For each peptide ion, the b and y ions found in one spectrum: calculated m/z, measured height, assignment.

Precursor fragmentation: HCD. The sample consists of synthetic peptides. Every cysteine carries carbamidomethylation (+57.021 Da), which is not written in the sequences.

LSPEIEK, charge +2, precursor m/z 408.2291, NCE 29
615.335 [100] "y5"; 308.171 [91] "y5^2"; 201.123 [36] "b2"; 702.367 [26] "y6"; 389.239 [14] "y3"; 518.282 [9] "y4"; 147.113 [7] "y1"; 276.155 [6] "y2";
351.687 [5] "y6^2"; 427.219 [1] "b4"

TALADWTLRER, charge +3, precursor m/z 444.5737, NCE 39
430.741 [100] "y6^2"; 580.315 [49] "y9^2"; 523.773 [48] "y8^2"; 175.119 [47] "y1"; 173.092 [36] "b2"; 488.254 [19] "y7^2"; 615.833 [14] "y10^2"; 674.394 [7] "y5";
304.162 [7] "y2"; 337.701 [5] "y5^2"; 860.474 [3] "y6"; 573.347 [3] "y4"; 287.177 [3] "y4^2"; 460.263 [3] "y3"; 286.176 [2] "b3"; 1046.538 [1] "y8"

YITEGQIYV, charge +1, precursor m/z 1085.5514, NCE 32
692.325 [100] "b6"; 277.155 [93] "b2"; 378.202 [46] "b3"; 507.245 [35] "b4"; 805.409 [33] "b7"; 281.150 [29] "y2"; 564.266 [23] "b5"; 394.234 [5] "y3";
522.292 [3] "y4"

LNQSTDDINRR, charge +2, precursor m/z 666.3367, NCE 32
558.347 [100] "y4"; 337.191 [85] "y5^2"; 175.119 [81] "y1"; 673.374 [70] "y5"; 609.795 [70] "y10^2"; 228.134 [58] "b2"; 552.773 [52] "y9^2"; 544.273 [49] "b5";
356.193 [34] "b3"; 488.744 [33] "y8^2"; 659.299 [30] "b6"; 1157.555 [24] "b10"; 774.326 [22] "b7"; 443.225 [9] "b4"; 976.481 [7] "y8"

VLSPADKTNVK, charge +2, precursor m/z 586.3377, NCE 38
436.745 [100] "y8^2"; 213.160 [74] "b2"; 872.484 [41] "y8"; 480.261 [39] "y9^2"; 775.431 [33] "y7"; 959.516 [32] "y9"; 704.394 [26] "y6"; 461.272 [24] "y4";
589.367 [23] "y5"; 147.113 [21] "y1"; 300.192 [13] "b3"; 360.224 [10] "y3"; 388.219 [7] "y7^2"; 246.181 [6] "y2"; 1072.600 [3] "y10"; 536.803 [2] "y10^2";
926.494 [2] "b9"; 352.701 [2] "y6^2"; 295.187 [1] "y5^2"

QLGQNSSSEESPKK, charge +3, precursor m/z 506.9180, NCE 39
804.410 [100] "y7"; 372.261 [82] "y3"; 891.442 [52] "y8"; 459.293 [48] "y4"; 147.113 [43] "y1"; 588.335 [42] "y5"; 717.378 [33] "y6"; 402.709 [28] "y7^2";
242.150 [20] "b2"; 1092.517 [20] "y10"; 978.474 [19] "y9"; 275.208 [17] "y2"

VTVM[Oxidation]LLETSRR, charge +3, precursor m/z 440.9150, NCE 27
611.335 [100] "y10^2"; 560.811 [92] "y9^2"; 511.277 [51] "y8^2"; 437.759 [20] "y7^2"; 201.123 [19] "b2"; 381.217 [5] "y6^2"; 175.119 [4] "y1"; 260.154 [3] "y4^2";
519.300 [2] "y4"; 324.675 [1] "y5^2"; 648.342 [1] "y5"; 874.510 [1] "y7"; 560.311 [1] "b5"

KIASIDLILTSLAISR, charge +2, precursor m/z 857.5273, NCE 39
860.520 [100] "y8"; 1201.715 [95] "y11"; 1086.688 [90] "y10"; 973.604 [72] "y9"; 1472.868 [64] "y14"; 175.119 [63] "y1"; 747.436 [53] "y7"; 1401.831 [40] "y13";
1314.799 [35] "y12"; 646.388 [33] "y6"; 242.186 [26] "b2"; 446.272 [22] "y4"; 313.223 [17] "b3"; 1585.952 [17] "y15"; 559.356 [17] "y5"; 628.366 [15] "b6";
513.340 [13] "b5"; 262.151 [13] "y2"

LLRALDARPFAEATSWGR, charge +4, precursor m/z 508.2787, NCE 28
677.385 [100] "b12^2"; 712.904 [62] "b13^2"; 505.252 [58] "y4"; 682.425 [37] "b6"; 612.864 [36] "b11^2"; 418.220 [32] "y3"; 606.299 [31] "y5"; 763.428 [19] "b14^2";
232.140 [14] "y2"; 577.346 [11] "b10^2"; 639.674 [8] "y17^3"; 303.653 [7] "y5^2"; 253.130 [6] "y4^2"; 175.119 [6] "y1"; 806.944 [6] "b15^2"; 408.912 [5] "b11^3";
451.926 [4] "b12^3"; 509.288 [4] "b14^3"; 227.175 [3] "b2"; 455.285 [3] "b8^2"